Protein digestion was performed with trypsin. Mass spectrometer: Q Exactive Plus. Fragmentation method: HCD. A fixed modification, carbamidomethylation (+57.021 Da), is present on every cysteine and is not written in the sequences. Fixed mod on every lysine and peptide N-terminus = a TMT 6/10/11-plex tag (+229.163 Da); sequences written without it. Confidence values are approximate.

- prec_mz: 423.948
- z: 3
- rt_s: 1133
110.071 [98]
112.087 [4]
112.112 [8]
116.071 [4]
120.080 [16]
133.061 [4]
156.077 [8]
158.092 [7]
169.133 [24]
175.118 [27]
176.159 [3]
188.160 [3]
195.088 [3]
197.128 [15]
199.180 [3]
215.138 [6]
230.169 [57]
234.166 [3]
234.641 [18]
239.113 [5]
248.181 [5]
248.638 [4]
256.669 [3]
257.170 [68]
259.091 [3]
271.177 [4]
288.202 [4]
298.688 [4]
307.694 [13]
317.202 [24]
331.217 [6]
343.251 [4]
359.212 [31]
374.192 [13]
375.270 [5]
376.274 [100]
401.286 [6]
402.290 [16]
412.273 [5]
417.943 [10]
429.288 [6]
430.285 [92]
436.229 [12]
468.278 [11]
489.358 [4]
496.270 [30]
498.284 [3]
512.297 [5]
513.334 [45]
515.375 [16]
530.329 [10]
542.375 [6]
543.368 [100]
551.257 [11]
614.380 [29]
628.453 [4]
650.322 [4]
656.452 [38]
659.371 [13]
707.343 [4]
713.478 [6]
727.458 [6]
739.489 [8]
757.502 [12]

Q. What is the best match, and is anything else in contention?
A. SLILTHK
Estimated confidence: confident

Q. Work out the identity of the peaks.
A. [(110.071, "imm. H"), (197.128, "LT-H2O internal"), (215.138, "LT internal"), (230.169, "tag ion"), (239.113, "TH internal"), (257.170, "y2^2"), (298.688, "y3-H2O^2"), (307.694, "y3^2"), (317.202, "b1"), (376.274, "y1"), (402.290, "a2"), (412.273, "b2-H2O"), (417.943, "p-H2O^3"), (430.285, "b2"), (513.334, "y2"), (515.375, "a3"), (543.368, "b3"), (614.380, "y3"), (628.453, "a4"), (656.452, "b4"), (727.458, "y4"), (739.489, "b5-H2O"), (757.502, "b5")]